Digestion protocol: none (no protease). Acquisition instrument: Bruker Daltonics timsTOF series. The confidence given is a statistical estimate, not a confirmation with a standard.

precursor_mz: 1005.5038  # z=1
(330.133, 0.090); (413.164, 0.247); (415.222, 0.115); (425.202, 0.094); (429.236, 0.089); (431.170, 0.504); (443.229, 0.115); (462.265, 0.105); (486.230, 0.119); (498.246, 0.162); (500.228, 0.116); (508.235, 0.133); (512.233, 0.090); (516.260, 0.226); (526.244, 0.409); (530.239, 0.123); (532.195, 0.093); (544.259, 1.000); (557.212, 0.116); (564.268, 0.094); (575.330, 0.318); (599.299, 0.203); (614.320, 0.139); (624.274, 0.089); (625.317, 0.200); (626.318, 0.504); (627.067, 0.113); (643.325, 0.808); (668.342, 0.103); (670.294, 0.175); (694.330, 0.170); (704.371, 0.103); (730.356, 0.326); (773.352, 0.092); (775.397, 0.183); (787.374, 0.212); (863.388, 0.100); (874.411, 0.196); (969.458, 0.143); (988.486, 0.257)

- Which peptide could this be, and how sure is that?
  1. TEAELVSGSL: 99%

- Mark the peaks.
  462.265 y5
575.330 y6
704.371 y7
775.397 y8
431.170 b4
544.259 b5
643.325 b6
730.356 b7
787.374 b8
874.411 b9
526.244 b5-H2O
625.317 b6-H2O
516.260 a5
988.486 precursor-NH3
429.236 int. ELVS

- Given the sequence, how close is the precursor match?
  The mass error is -6.0 ppm, as the calculated m/z is 1005.5099.

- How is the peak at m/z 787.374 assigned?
  The peak at m/z 787.374 comes from b8, that is, the first 8 residues (TEAELVSG), charge 1+.

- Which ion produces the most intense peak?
  The peak at m/z 544.259 is b5: the first 5 residues (TEAEL), charge 1+.

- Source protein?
  F-BAR and double SH3 domains protein 2 (FCHSD2, O94868), residues 554 to 563.